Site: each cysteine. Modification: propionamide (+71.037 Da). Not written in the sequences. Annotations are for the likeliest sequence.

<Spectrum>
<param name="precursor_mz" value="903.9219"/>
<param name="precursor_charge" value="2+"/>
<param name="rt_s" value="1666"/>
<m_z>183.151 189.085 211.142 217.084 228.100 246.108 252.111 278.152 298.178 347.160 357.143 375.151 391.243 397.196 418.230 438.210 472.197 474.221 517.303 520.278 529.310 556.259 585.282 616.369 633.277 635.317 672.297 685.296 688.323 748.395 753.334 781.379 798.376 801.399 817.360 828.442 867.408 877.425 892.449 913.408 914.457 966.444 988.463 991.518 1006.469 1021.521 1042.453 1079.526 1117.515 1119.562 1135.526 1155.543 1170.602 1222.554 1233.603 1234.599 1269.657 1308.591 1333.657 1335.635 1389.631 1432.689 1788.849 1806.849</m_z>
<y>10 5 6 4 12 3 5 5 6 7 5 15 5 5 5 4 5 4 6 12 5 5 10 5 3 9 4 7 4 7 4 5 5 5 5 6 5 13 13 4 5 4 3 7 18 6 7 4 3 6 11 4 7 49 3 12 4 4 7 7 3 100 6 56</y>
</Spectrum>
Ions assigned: y2 (278.152), y3 (391.243), y4 (520.278), y5 (635.317), y6 (748.395), y7 (877.425), y8 (1006.469), y9 (1135.526), y10 (1222.554), y11 (1335.635), y12 (1432.689), y13^2 (781.379), b2 (189.085), b3 (246.108), b4 (375.151), b5 (472.197), b6 (585.282), y8-H2O (988.463), y9-H2O (1117.515), b3-H2O (228.100), b4-H2O (357.143), int. PI (211.142), int. PIS (298.178), int. PISEE (556.259)
ID: STGEPISEEEIDELMK
Est. probability: 0.99
Competing matches: none close
Error: +2.9 ppm
Share of listed intensity explained: 54%
Cleavages seen: 13 of 15
Organism: Dicentrarchus labrax
Order not fixed by the main ion series: S1-T2, M15-K16

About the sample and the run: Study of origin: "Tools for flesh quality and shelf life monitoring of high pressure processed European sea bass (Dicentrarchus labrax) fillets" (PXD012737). Sample source (organism): Dicentrarchus labrax. Sample conditions: run type: pooled QC. The protease used was trypsin. Data acquired on TripleTOF 5600.